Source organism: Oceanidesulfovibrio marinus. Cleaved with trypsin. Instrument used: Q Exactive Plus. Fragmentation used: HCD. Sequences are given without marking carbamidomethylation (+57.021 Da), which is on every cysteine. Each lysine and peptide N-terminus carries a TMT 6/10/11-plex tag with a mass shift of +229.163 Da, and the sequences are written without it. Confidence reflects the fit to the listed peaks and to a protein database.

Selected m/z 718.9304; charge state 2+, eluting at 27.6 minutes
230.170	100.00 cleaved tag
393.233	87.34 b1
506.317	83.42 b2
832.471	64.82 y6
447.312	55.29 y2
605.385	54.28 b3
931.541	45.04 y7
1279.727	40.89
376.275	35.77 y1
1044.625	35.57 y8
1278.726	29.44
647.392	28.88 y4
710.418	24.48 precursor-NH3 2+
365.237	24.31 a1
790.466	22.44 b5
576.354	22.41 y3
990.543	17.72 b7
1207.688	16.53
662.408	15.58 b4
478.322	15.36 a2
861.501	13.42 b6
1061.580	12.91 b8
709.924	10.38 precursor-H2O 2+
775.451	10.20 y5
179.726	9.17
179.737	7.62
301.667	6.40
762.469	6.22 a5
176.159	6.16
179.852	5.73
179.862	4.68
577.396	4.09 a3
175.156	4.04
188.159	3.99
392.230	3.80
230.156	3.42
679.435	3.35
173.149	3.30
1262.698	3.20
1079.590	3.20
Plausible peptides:
* YIVGQAEAK, confident, 99%
Calculated monoisotopic mass: 1435.8441 Da | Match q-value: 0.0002 | Measured neutral mass: 1435.846 Da | Order taken from the database: none